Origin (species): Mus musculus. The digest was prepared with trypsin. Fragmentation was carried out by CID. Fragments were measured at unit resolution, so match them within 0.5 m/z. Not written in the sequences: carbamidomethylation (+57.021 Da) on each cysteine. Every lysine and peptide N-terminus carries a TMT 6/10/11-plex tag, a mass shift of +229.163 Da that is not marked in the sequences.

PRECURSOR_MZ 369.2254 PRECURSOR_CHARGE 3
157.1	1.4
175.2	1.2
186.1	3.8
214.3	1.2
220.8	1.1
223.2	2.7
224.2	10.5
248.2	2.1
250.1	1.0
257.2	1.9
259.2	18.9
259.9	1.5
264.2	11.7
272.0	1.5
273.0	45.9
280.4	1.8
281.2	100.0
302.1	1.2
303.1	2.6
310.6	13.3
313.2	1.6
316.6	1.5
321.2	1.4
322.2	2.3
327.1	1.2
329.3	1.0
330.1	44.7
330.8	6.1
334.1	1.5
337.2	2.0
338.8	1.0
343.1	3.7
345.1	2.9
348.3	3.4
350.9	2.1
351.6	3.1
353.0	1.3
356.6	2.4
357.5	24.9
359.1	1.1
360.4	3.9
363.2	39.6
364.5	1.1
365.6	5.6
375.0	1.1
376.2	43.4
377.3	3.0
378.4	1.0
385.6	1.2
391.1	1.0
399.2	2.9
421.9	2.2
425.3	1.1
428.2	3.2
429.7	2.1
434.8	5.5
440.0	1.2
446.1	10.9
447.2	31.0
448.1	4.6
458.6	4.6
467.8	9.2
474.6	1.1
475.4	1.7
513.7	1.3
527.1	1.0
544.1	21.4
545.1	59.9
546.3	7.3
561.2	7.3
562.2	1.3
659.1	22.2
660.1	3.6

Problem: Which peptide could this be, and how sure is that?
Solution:
1. VESGGAK 0.85

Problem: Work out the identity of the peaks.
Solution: 376.2 is y1 | 447.2 is y2 | 224.2 is y2(2+) | 561.2 is y4 | 281.2 is y4(2+) | 545.1 is b3 | 659.1 is b5 | 330.1 is b5(2+) | 365.6 is b6(2+) | 544.1 is y4-NH3 | 363.2 is p-H2O(3+) | 377.3 is y1+i | 448.1 is y2+i | 546.3 is b3+i | 562.2 is y4+i | 660.1 is b5+i

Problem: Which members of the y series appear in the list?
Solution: y1, y2 and y4.

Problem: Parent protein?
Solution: Protein CASC3 (Casc3, Q8K3W3), residues 63 to 69.